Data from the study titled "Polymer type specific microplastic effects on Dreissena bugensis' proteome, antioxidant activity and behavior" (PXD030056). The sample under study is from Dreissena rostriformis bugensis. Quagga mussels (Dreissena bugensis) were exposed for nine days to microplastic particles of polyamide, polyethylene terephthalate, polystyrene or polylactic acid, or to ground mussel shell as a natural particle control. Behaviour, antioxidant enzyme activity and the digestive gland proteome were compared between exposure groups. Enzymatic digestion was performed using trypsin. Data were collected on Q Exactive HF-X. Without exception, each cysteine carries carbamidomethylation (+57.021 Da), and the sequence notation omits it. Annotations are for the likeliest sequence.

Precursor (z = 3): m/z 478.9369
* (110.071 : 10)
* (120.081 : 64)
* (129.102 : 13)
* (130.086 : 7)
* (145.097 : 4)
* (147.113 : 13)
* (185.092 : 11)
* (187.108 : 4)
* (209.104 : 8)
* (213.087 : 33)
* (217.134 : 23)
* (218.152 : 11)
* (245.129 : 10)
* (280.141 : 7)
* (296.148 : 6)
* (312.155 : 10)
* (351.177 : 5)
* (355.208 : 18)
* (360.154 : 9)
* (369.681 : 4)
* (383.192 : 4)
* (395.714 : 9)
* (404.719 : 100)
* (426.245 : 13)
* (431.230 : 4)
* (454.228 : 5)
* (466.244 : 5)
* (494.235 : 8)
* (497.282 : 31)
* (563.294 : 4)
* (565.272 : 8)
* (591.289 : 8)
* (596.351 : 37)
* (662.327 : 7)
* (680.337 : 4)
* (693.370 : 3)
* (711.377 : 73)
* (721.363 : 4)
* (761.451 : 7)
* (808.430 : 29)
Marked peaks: 147.113 = y1+, 761.451 = y7+, 596.351 = y11++, 129.102 = y1-H2O+, 130.086 = y1-NH3+, 145.097 = a2+
Assignment: ATAGPYIASQTVKK (60%)
Precursor neutral mass: 1433.789 Da